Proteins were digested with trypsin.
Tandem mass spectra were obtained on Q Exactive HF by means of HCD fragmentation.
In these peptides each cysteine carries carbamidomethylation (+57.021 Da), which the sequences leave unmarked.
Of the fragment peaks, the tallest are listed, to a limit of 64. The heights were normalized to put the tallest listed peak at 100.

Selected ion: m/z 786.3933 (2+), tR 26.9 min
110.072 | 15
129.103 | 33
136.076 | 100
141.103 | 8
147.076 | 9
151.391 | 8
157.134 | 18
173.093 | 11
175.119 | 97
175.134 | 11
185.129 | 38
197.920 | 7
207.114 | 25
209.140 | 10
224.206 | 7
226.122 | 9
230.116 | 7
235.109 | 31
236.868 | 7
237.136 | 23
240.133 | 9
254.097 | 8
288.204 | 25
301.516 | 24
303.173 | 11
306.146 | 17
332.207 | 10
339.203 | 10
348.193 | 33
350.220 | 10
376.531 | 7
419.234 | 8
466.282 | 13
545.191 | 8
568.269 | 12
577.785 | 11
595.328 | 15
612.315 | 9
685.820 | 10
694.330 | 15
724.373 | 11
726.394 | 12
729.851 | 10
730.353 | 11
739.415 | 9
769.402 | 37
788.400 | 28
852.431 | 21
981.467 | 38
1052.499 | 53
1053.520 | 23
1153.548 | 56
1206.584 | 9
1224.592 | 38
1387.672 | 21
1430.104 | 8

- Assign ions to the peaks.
  136.08	Y immonium
157.13	a2
173.09	int(AT)
175.12	y1
185.13	b2
207.11	int(AY-CO)
235.11	int(AY)
306.15	int(AYA)
348.19	b3
419.23	b4
466.28	y3
568.27	y9-H2O^2+
595.33	y4
685.82	y11-NH3^2+
694.33	y11^2+
724.37	y5
729.85	y12^2+
730.35	y12^2+ iso1
852.43	y6
981.47	y7
1052.50	y8
1153.55	y9
1206.58	y10-H2O
1224.59	y10
1387.67	y11

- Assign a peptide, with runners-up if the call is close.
  LAYATAEQEEKYR
ID confidence: 0.99